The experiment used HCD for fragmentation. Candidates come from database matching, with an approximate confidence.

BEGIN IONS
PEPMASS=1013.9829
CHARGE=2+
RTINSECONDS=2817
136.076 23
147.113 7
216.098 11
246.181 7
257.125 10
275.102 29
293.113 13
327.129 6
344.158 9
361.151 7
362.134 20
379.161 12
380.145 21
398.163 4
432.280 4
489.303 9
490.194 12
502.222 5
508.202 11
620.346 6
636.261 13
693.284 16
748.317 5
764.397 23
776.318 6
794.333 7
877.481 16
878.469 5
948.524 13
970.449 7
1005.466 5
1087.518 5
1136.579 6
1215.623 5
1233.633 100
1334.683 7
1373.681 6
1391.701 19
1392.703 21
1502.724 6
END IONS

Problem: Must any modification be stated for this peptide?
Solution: Yes, it bears acetylation on the N-terminus.

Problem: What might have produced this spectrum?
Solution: [Acetyl]-SYSQQGTPGMALGSMGSVVK
Confidence: almost certain, 99%

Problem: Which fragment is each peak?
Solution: imm. Y (136.076) | y1 (147.113) | int. SQ (216.098) | y2 (246.181) | int. QQ (257.125) | b2-H2O (275.102) | b2 (293.113) | int. SQQ (344.158) | int. YSQ-H2O (361.151) | b3-H2O (362.134) | int. YSQ (379.161) | b3 (380.145) | y4 (432.280) | y5 (489.303) | b4-H2O (490.194) | b4 (508.202) | y6 (620.346) | b5 (636.261) | b6 (693.284) | y8 (764.397) | b7-H2O (776.318) | b7 (794.333) | y9 (877.481) | y10 (948.524) | precursor-NH3^2+ (1005.466) | y12 (1136.579) | y13-H2O (1215.623) | y13 (1233.633) | y14 (1334.683) | y15-H2O (1373.681) | y15 (1391.701) | y15 M+1 (1392.703) | y16-NH3 (1502.724)

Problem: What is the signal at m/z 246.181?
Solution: It is y2 at m/z 246.181: the last 2 residues (VK), charge 1+.